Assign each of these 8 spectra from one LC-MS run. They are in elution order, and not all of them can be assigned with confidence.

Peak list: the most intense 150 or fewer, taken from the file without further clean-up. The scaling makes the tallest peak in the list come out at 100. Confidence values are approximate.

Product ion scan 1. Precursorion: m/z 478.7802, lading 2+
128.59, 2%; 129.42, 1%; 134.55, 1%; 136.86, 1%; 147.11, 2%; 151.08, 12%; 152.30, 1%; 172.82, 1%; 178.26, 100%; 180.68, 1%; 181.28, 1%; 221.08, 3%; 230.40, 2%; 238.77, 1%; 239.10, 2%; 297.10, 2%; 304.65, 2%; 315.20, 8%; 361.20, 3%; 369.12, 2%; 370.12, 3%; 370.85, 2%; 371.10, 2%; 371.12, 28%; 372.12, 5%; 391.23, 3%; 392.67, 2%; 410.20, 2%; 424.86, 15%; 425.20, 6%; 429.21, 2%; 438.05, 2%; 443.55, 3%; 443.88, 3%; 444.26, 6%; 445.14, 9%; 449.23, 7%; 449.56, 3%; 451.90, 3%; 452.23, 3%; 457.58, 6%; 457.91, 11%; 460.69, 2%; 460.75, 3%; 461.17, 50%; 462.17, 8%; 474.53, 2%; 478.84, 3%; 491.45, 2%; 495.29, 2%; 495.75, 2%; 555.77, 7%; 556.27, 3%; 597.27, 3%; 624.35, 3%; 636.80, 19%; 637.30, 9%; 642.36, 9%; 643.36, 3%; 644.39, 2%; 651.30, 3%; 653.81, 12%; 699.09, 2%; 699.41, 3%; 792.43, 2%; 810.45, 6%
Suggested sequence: RSTVPTPAK [30%]
Neutral mass: 955.546 Da
Explained peaks: y1 147.11, y3 315.20, b7-H2O++ 361.20, b4 444.26, y5-H2O 495.29, b6-H2O 624.35, b6 642.36, b6 13C 643.36, b8-H2O 792.43, b8 810.45

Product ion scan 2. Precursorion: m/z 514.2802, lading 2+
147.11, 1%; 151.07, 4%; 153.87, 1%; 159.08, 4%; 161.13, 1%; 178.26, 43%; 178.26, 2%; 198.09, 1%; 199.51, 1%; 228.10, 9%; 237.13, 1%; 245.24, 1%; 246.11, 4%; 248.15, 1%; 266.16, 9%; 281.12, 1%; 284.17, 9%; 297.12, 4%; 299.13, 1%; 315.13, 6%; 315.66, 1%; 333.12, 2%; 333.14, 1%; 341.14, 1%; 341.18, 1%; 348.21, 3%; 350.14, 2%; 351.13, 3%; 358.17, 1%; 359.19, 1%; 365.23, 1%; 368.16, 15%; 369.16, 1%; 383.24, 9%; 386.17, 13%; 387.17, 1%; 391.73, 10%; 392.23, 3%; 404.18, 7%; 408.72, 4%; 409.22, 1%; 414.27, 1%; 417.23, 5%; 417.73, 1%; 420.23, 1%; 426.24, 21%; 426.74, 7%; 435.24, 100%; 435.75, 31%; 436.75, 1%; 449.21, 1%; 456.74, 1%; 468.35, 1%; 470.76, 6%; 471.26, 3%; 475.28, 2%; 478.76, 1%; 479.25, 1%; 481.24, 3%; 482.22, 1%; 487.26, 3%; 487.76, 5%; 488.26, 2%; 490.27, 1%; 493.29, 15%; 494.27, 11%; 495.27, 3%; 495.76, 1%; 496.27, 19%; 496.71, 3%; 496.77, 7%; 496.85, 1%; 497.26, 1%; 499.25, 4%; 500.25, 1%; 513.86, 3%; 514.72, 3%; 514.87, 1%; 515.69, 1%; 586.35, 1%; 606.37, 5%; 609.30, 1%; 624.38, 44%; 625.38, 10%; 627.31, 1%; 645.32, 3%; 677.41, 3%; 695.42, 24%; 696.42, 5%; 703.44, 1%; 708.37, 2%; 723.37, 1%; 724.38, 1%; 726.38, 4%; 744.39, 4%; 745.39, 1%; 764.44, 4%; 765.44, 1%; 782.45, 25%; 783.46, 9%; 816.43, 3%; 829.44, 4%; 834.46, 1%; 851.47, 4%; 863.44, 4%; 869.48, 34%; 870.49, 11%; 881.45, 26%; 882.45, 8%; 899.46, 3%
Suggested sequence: ASSLQKEHK [60%]; or ASSLQKHEK [10%]
These differ by one swap of neighbours.
Neutral mass: 1026.546 Da
Explained peaks, taking the likeliest candidate: y1 147.11, b2 159.08, b3-H2O 228.10, b3 246.11, y2-H2O 266.16, y2 284.17, b4-H2O 341.18, b4 359.19, y6++ 391.73, y6++ 13C 392.23, y7-H2O++ 426.24, y7-H2O++ 13C 426.74, y7++ 435.24, y7++ 13C 435.75, y8++ 478.76, b7-H2O 726.38, b7 744.39, b7 13C 745.39, y6-H2O 764.44, y6-H2O 13C 765.44, y6 782.45, y6 13C 783.46, y7-H2O 851.47, b8-H2O 863.44, y7 869.48, y7 13C 870.49, b8 881.45, b8 13C 882.45

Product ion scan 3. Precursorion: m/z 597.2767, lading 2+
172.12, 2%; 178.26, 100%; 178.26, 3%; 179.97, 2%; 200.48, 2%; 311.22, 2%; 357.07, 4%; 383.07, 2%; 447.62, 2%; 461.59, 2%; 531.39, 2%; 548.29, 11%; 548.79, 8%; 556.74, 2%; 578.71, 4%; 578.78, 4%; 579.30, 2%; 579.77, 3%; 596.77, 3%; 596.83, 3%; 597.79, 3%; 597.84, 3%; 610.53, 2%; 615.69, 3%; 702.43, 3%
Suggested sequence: unidentified
Neutral mass: 1192.539 Da

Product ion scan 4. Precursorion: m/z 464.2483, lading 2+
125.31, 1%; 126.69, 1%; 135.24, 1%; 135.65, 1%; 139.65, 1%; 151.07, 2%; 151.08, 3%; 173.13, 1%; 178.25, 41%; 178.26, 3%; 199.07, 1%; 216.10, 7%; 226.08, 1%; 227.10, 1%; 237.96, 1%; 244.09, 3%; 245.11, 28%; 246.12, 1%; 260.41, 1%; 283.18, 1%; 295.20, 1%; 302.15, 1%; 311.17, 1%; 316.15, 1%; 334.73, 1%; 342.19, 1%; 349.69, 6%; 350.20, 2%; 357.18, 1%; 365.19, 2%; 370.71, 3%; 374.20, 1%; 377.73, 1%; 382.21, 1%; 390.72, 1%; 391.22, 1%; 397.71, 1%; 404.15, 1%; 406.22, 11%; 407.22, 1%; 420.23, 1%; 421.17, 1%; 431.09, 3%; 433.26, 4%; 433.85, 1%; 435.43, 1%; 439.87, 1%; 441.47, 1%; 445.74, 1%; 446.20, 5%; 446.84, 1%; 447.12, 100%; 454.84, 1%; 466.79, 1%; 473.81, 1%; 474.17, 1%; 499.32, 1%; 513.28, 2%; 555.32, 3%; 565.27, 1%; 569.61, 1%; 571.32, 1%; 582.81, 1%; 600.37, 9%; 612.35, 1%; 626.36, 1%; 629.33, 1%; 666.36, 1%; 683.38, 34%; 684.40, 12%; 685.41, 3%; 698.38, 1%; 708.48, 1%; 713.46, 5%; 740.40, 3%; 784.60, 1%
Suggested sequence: NELRVAPE [80%]
Neutral mass: 926.482 Da
Explained peaks: a2 216.10, b2-H2O 226.08, y2-H2O 227.10, b2 244.09, y2 245.11, y2 13C 246.12, y3 316.15, b6++ 342.19, b3 357.18, b7-NH3++ 382.21, b7++ 390.72, b4 513.28, y5 571.32, b5 612.35, b6-NH3 666.36, b6 683.38

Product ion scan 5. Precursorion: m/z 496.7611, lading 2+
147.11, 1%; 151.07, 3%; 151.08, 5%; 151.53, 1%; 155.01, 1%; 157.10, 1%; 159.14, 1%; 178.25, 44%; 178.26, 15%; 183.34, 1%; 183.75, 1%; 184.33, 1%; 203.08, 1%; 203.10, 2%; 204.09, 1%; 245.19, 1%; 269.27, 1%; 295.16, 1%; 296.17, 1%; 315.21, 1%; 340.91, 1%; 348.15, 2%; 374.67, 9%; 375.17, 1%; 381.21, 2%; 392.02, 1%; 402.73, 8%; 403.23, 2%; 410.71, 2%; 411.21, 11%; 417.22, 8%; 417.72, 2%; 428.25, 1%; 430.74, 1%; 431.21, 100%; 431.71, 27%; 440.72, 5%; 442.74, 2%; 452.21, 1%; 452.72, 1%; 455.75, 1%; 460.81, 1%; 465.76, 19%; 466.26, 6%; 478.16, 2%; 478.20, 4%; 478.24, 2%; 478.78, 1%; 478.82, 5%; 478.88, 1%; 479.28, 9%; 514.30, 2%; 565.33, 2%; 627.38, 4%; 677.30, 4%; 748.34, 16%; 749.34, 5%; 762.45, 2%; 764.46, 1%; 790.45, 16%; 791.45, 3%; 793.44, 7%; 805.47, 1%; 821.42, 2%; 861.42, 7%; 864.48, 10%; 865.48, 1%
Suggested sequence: CVTLPM(ox)SLL [60%]; or HPDQAQAIL [15%]
The evidence is split between these peptides.
Neutral mass: 991.508 Da
Explained peaks, taking the likeliest candidate: b2 203.08, y2 245.19, b4 417.22, b7 748.34, b7 13C 749.34, y7 790.45, y7 13C 791.45, b8 861.42

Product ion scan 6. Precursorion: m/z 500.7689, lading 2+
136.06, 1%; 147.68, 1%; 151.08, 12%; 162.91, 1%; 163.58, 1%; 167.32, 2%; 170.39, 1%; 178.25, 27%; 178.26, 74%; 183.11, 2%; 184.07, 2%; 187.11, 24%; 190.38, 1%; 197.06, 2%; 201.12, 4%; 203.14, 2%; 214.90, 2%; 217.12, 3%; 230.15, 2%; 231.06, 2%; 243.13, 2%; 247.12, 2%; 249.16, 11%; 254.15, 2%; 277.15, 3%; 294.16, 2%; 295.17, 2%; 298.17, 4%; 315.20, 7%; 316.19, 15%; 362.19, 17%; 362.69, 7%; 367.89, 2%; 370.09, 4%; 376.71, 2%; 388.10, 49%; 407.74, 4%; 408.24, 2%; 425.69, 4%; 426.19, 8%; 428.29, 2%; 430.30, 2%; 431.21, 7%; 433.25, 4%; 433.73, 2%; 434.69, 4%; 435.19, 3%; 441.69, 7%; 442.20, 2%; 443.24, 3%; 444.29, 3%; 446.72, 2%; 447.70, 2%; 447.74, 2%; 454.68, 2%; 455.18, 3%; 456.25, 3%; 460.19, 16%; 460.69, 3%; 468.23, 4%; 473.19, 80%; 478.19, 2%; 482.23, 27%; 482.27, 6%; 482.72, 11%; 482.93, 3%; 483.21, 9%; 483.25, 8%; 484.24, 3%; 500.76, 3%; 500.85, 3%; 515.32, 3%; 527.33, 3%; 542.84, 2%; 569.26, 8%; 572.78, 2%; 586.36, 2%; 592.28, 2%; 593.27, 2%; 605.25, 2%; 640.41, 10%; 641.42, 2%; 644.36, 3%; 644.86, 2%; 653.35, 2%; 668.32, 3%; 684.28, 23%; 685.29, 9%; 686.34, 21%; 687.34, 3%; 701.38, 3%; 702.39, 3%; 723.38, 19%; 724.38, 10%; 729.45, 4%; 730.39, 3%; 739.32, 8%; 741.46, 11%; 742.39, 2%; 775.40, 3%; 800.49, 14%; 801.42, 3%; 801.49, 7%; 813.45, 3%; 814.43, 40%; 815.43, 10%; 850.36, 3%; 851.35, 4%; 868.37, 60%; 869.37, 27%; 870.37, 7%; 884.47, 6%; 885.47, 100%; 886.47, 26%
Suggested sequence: GEIDASLKAP [98%]
Error: -0.4 ppm
Bonds covered: 8 of 9
Source protein: Neuroblast differentiation-associated protein AHNAK (AHNAK, Q09666)
Neutral mass: 999.523 Da
Order not shown by the fragments: G1-E2
Explained peaks: y2 187.11, y5-H2O++ 249.16, y3-NH3 298.17, y3 315.20, y8++ 407.74, y8++ 13C 408.24, y4 428.29, b9++ 443.24, y5 515.32, y6 586.36, b7-H2O 668.32, b7 686.34, b7 13C 687.34, y7 701.38, b8 814.43, b8 13C 815.43, b9 885.47, b9 13C 886.47

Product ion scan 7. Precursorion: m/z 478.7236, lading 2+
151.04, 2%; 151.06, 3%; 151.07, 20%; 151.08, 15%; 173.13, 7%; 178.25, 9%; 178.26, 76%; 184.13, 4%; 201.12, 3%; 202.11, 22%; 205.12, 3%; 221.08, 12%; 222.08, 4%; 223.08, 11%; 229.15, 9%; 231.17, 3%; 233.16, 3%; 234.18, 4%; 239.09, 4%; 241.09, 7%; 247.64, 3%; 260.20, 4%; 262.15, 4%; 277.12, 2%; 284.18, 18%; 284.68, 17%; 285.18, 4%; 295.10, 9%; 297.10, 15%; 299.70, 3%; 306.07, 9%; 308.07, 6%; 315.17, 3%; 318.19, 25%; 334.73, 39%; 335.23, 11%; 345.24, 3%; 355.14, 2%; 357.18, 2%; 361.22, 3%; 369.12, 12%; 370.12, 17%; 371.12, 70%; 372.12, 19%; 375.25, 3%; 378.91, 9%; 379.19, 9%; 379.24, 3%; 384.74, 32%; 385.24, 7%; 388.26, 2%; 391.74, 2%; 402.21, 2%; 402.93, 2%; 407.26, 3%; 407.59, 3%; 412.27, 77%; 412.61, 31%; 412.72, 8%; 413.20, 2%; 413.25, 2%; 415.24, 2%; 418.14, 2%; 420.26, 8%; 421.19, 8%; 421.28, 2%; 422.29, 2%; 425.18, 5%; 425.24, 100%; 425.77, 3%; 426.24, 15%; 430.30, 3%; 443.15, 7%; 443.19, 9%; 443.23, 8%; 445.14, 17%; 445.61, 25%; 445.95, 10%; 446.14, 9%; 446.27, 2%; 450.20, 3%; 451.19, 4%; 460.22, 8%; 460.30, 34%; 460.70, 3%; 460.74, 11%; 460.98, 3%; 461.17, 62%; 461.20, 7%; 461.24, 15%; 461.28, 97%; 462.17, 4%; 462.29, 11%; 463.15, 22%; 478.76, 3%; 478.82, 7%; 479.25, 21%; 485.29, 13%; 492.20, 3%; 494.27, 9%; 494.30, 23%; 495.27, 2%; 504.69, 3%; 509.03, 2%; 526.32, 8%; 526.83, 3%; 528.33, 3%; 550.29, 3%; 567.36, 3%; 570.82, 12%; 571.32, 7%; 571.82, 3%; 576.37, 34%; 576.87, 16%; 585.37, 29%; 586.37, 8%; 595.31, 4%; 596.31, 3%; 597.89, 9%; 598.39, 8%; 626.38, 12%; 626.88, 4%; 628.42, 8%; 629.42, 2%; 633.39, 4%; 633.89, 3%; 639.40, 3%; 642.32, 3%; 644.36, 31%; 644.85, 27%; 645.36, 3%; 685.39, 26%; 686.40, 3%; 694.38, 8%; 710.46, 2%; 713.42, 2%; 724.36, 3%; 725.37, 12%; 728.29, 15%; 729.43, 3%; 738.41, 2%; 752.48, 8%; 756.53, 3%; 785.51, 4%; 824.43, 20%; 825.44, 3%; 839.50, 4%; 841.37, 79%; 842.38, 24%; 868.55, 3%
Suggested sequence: GEM(ox)EPPALP [40%]
Neutral mass: 955.433 Da
Explained peaks: y2 229.15, b4-H2O 445.14, b4-H2O 13C 446.14, b4 463.15, b7 728.29, b8 841.37, b8 13C 842.38

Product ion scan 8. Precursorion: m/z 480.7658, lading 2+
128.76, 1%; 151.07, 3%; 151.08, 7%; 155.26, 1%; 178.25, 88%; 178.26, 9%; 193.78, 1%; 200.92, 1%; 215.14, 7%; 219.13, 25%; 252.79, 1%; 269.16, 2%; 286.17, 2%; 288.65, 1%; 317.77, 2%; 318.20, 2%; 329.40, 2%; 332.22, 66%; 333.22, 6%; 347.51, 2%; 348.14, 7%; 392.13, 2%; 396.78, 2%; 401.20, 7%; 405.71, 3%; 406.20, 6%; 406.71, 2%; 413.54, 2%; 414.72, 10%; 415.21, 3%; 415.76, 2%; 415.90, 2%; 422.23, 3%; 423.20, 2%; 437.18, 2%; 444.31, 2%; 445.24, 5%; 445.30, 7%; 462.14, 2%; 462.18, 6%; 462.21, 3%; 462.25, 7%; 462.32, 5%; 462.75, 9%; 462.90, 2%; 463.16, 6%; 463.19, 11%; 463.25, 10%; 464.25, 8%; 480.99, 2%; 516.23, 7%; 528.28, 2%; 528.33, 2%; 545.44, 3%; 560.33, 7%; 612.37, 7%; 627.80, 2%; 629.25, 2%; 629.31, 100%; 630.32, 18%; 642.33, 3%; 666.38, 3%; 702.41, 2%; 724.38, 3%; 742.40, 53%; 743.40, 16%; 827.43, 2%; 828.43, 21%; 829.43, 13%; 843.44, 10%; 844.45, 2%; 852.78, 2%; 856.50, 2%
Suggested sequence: GTIEDIITV [95%]
Error: -0.5 ppm
Bonds covered: 5 of 8
Source protein: Formin-like protein 3 (FMNL3, Q8IVF7)
Neutral mass: 959.517 Da
Order not shown by the fragments: G1-E4
Explained peaks: internal TI 215.14, y2 219.13, y3 332.22, y3 13C 333.22, b4 401.20, y4 445.30, b5 516.23, y5 560.33, b6 629.31, b6 13C 630.32, b7-H2O 724.38, b7 742.40, b7 13C 743.40, b8 843.44, b8 13C 844.45

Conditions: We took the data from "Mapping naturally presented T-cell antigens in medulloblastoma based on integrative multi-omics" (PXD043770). The sample is from Homo sapiens. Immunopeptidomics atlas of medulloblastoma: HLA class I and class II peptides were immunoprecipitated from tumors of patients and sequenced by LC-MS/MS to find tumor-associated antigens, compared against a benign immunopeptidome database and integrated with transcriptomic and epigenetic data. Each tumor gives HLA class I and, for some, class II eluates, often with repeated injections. Experimental condition: material: brain tumor tissue; clinical group: medulloblastoma; extract: HLA class I immunoprecipitation (W6/32). Protease treatment was omitted before the peptides were measured. Instrument: Orbitrap Fusion Lumos (fragmentation by CID).